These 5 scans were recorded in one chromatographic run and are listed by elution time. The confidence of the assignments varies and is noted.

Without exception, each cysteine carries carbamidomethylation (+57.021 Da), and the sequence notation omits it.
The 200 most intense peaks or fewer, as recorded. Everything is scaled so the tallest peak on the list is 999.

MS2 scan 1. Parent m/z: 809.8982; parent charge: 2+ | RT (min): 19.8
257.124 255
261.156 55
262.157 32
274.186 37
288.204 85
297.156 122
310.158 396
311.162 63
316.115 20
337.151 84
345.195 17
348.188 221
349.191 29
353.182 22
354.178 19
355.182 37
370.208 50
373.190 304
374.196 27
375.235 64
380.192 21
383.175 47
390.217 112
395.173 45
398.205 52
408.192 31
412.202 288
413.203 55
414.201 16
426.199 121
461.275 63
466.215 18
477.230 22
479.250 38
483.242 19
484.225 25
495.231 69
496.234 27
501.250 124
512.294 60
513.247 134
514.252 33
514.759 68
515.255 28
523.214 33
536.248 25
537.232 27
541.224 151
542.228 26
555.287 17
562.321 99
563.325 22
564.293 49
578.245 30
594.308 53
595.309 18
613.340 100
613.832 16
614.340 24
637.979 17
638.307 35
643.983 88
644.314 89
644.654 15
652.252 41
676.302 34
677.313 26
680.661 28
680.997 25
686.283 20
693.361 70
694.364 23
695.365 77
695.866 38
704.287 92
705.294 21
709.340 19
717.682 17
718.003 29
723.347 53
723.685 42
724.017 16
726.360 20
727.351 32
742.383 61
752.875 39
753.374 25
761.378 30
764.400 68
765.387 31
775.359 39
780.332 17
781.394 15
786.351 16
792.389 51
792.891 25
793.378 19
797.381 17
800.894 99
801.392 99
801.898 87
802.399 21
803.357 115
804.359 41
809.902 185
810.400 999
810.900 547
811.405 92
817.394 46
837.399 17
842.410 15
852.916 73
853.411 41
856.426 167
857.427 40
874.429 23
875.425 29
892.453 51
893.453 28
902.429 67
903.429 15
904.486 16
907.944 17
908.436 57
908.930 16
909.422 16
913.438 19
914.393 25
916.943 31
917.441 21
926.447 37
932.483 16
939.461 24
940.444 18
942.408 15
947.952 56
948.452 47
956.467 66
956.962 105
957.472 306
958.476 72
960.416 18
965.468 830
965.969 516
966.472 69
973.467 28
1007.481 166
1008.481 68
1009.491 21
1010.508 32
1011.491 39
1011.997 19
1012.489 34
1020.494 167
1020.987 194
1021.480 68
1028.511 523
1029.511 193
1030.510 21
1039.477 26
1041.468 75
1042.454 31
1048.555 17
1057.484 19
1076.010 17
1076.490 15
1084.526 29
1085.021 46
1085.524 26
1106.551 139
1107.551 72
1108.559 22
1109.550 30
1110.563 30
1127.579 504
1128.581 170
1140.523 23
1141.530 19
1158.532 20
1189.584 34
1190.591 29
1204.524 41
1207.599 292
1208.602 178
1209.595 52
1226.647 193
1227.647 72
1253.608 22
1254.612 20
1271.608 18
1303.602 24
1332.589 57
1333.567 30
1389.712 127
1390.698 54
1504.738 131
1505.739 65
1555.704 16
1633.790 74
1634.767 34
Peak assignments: y2 261.156 | y3 348.188 | y4 461.275 | y5 562.321 | y6 693.361 | y7 764.400 | y8 892.453 | y9 1007.481 | y10 1106.551 | y11 1207.599 | y12^2+ 781.394 | b2 412.202 | b3 513.247 | b5 727.351 | b7 926.447 | b8 1057.484 | b9 1158.532 | b10 1271.608 | y8-NH3 875.425 | y11-H2O 1189.584 | b2-NH3 395.173 | b4-H2O 594.308 | b5-H2O 709.340 | b6-H2O 837.399 | b7-H2O 908.436 | b8-H2O 1039.477 | b9-H2O 1140.523 | b10-H2O 1253.608 | parent-H2O^2+ 800.894 | parent^2+ 809.902 | VDQA internal 414.201 | y3 M+1 349.191 | b2 M+1 413.203 | b3 M+1 514.252 | y5 M+1 563.325 | b4-H2O M+1 595.309 | y6 M+1 694.364 | parent-H2O^2+ M+1 801.392 | parent-H2O^2+ M+2 801.898 | parent-H2O^2+ M+3 802.399 | y8 M+1 893.453 | y9 M+1 1008.481 | y9 M+2 1009.491 | y10 M+1 1107.551 | y10 M+2 1108.559 | b9-H2O M+1 1141.530 | y11-H2O M+1 1190.591 | y11 M+1 1208.602 | y11 M+2 1209.595 | b10-H2O M+1 1254.612
Leading candidate: GK[+226.0776]TVDQAMTISNK 90%
Backbone bonds with an ion: 11 of 12
Order not shown by the fragments: N12-K13

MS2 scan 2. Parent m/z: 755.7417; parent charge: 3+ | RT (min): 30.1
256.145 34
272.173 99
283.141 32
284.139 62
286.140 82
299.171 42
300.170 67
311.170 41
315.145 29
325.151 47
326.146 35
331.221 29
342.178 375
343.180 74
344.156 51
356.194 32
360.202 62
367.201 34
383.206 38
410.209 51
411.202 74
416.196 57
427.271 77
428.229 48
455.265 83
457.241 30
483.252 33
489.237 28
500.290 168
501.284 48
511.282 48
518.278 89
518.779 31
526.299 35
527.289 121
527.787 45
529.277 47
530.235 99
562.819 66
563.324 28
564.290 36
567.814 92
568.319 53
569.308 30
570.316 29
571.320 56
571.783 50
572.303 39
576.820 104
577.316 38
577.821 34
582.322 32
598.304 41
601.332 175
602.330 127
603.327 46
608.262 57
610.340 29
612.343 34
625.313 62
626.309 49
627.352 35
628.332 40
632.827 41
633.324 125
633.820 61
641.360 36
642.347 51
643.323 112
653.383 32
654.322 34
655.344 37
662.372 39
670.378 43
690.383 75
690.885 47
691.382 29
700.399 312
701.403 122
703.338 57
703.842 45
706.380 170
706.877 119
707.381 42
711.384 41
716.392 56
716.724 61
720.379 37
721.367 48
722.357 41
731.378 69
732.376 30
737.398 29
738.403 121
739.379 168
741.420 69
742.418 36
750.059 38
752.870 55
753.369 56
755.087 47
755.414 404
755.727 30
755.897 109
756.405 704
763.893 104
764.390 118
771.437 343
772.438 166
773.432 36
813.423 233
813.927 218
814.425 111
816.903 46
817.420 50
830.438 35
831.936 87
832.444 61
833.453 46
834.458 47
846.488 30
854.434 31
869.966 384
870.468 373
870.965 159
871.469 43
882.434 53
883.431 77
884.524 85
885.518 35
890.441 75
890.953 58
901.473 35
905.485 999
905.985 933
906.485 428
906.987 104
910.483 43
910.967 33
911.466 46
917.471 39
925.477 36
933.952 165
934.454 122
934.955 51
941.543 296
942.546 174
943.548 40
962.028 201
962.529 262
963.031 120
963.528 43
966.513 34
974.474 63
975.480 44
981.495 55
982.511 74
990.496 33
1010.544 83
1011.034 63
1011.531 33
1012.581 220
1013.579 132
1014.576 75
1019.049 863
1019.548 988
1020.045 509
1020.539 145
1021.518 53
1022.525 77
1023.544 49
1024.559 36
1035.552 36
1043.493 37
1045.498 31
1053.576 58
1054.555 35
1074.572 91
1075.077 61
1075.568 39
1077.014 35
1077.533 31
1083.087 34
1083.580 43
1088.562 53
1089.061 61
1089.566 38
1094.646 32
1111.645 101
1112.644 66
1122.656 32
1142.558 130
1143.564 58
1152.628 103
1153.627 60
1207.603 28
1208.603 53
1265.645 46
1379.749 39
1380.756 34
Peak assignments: y3 360.202 | y4 489.237 | y6 731.378 | y8 974.474 | y9 1045.498 | y10 1142.558 | y10^2+ 571.783 | y11^2+ 628.332 | y12^2+ 706.380 | y13^2+ 763.893 | y14^2+ 813.423 | y15^2+ 869.966 | y16^2+ 905.485 | y17^2+ 962.028 | y18^2+ 1019.049 | y19^2+ 1083.087 | b3 342.178 | b4 455.265 | b5 526.299 | b10 1122.656 | y18-NH3^2+ 1010.544 | y19-NH3^2+ 1074.572 | b3-NH3 325.151 | a4 427.271 | parent^3+ 755.414 | NIA internal 299.171 | AGW internal 315.145 | QNI internal 356.194 | PAGWEI internal 654.322 | b3 M+1 343.180 | y12^2+ M+1 706.877 | y12^2+ M+2 707.381 | y6 M+1 732.376 | y13^2+ M+1 764.390 | y14^2+ M+1 813.927 | y14^2+ M+2 814.425 | y15^2+ M+1 870.468 | y15^2+ M+2 870.965 | y15^2+ M+3 871.469 | y16^2+ M+1 905.985 | y16^2+ M+2 906.485 | y16^2+ M+3 906.987 | y17^2+ M+1 962.529 | y17^2+ M+2 963.031 | y17^2+ M+3 963.528 | y8 M+1 975.480 | y18^2+ M+1 1019.548 | y18^2+ M+2 1020.045 | y18^2+ M+3 1020.539 | y19-NH3^2+ M+1 1075.077 | y19^2+ M+1 1083.580 | y10 M+1 1143.564
Leading candidate: VQNIALVDRLPAGWEIENAR selected as M+1 99%
Backbone bonds with an ion: 15 of 19
Order not shown by the fragments: G13-W14, E15-I16, N18-R20

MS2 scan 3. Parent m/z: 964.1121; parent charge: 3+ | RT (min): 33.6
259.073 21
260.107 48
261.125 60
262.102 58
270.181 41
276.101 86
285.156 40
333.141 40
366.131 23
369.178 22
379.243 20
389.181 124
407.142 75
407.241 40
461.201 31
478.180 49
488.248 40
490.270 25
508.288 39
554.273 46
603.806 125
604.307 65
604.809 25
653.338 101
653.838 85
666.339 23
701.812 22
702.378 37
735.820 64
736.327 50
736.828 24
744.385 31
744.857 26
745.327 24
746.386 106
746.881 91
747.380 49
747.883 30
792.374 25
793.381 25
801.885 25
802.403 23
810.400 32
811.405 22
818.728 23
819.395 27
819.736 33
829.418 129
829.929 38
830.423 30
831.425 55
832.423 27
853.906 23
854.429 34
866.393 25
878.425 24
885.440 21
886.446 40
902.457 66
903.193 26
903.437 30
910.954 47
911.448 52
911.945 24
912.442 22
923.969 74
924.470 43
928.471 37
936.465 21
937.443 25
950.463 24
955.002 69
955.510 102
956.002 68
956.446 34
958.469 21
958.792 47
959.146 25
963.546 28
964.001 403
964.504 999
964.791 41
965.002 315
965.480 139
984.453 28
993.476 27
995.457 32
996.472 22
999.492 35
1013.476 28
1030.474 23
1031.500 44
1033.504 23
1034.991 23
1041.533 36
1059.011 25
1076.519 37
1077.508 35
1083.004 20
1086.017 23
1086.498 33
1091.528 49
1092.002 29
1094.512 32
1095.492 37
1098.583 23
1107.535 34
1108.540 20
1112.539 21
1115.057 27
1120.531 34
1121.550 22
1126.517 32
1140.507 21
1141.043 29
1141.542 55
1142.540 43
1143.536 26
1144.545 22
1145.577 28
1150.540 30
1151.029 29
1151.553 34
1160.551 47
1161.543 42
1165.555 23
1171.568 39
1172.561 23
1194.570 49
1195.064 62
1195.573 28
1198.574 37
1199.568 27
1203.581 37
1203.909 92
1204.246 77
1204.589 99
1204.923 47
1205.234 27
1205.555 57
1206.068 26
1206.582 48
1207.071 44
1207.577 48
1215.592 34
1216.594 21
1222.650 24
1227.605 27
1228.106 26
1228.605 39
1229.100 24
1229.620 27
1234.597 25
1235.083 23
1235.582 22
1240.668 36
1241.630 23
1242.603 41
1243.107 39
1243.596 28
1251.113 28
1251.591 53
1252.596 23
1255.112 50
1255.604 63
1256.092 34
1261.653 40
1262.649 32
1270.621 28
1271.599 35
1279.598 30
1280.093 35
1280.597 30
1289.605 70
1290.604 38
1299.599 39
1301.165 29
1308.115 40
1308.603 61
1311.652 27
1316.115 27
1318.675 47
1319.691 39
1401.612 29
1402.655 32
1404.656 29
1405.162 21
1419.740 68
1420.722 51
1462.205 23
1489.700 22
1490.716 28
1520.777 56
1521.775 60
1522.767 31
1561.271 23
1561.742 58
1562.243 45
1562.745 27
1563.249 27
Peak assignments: y2 262.102 | y3 333.141 | y4 461.201 | y6 702.378 | y7 831.425 | y8 902.457 | y9 1031.500 | y10 1160.551 | y11 1289.605 | y12 1402.655 | y13 1489.700 | y20^2+ 1086.017 | y21^2+ 1150.540 | y23^2+ 1242.603 | y24^2+ 1308.115 | b2 276.101 | b3 407.142 | b4 478.180 | b13 1401.612 | b23^2+ 1279.598 | y8-NH3 885.440 | y9-H2O 1013.476 | y11-H2O 1271.599 | y18-NH3^2+ 984.453 | y19-H2O^2+ 1033.504 | y20-NH3^2+ 1077.508 | y21-H2O^2+ 1141.542 | y22-NH3^2+ 1198.574 | y24-NH3^2+ 1299.599 | b2-NH3 259.073 | b14-H2O^2+ 735.820 | b15-H2O^2+ 792.374 | b14-H2O^2+ M+1 736.327 | b14-H2O^2+ M+2 736.828 | y7 M+1 832.423 | y23^2+ M+1 1243.107 | b23^2+ M+1 1280.093 | b23^2+ M+2 1280.597 | y11 M+1 1290.604
Leading candidate: M[+15.9949]QMALESVDHTAASIEEEAEKIQANE 65%; MQM[+15.9949]ALESVDHTAASIEEEAEKIQANE 35%

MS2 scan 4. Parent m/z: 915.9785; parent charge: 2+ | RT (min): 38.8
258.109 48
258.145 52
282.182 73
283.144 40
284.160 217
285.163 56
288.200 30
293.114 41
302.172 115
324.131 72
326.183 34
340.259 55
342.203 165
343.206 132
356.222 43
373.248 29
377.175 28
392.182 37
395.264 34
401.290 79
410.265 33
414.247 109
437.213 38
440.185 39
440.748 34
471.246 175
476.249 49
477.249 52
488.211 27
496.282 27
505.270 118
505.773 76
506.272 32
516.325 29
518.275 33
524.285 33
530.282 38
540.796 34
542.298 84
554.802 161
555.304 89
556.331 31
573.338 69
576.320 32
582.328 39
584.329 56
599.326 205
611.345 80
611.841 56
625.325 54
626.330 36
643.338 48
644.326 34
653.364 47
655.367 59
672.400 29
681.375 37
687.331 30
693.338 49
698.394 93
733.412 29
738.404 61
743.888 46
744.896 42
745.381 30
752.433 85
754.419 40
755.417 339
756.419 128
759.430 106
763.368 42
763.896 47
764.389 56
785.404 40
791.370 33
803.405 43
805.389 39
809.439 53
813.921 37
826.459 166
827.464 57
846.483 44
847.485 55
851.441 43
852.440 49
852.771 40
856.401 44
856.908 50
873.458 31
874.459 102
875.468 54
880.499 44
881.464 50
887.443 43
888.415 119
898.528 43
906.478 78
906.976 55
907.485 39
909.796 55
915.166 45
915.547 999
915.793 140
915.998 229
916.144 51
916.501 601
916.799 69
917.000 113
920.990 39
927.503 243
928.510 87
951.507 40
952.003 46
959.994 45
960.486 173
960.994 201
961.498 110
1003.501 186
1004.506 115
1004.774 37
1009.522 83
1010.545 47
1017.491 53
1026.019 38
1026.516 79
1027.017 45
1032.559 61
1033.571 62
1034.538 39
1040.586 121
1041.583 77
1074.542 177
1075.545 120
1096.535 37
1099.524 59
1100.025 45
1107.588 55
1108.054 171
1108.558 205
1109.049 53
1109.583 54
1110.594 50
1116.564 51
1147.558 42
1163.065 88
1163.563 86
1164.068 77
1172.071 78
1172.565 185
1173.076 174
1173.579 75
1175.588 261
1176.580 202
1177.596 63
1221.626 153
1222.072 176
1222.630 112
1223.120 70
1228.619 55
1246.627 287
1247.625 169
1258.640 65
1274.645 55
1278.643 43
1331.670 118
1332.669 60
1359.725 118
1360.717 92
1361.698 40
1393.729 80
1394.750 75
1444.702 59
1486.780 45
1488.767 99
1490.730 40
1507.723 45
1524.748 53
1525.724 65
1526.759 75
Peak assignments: y2 288.200 | y3 401.290 | y5 573.338 | y6 672.400 | y7 759.430 | y8 874.459 | y9 1003.501 | y10 1074.542 | y11 1175.588 | y12 1246.627 | y13 1359.725 | y14 1488.767 | b3 342.203 | b4 471.246 | b5 584.329 | b6 655.367 | y12-H2O 1228.619 | b7-H2O 738.404 | b8-H2O 809.439 | b15-H2O 1524.748 | a5 556.331 | parent-H2O^2+ 906.478 | y8 M+1 875.468 | parent-H2O^2+ M+1 906.976 | parent-H2O^2+ M+2 907.485 | y9 M+1 1004.506 | y10 M+1 1075.545 | y12 M+1 1247.625
Leading candidate: DLLELATAEDSVGDLLR selected as M+1 50%; DLIELATAEDSVGDLLR selected as M+1 50%

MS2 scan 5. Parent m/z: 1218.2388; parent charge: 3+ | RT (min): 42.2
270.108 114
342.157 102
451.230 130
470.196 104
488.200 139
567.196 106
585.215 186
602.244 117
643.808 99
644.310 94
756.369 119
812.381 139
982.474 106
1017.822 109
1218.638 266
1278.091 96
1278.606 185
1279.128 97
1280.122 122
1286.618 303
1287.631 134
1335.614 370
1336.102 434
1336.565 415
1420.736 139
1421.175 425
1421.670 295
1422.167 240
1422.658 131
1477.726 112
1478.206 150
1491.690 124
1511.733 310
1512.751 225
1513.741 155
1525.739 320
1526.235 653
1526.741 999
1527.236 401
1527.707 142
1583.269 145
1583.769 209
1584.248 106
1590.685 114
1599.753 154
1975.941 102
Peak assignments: y3 451.230 | y10 1286.618 | y10^2+ 643.808 | y12 1511.733 | y12^2+ 756.369 | y16 1975.941 | y21^2+ 1278.091 | y22^2+ 1335.614 | y26^2+ 1525.739 | b5 488.200 | b6 602.244 | b8 812.381 | b10 982.474 | b3-H2O 270.108 | b5-H2O 470.196 | b6-NH3 585.215 | y10^2+ M+1 644.310 | y10 M+1 1287.631 | y26^2+ M+1 1526.235 | y26^2+ M+2 1526.741 | y26^2+ M+3 1527.236
Leading candidate: ADTAENPLGLN[+0.9840]GFEFVEFTSPQPEVMEHLFER selected as M+1 90%
Backbone bonds with an ion: 9 of 31
Protein: 4-hydroxyphenylpyruvate dioxygenase (hppD, Q1D8M0)
Order not shown by the fragments: A1-E5, P7-L8, G9-L10, G12-V16, E17-S20, P21-Q22, P23-L29, F30-R32

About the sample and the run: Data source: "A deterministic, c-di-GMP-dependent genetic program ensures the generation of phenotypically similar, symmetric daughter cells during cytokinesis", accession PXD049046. The origin of the sample is Myxococcus xanthus. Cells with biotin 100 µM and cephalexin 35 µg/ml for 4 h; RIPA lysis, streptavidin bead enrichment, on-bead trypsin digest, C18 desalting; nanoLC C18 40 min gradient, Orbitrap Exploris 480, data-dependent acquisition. Enzyme used for proteolysis: trypsin. Note that the data were acquired on Orbitrap Exploris 480 with HCD fragmentation.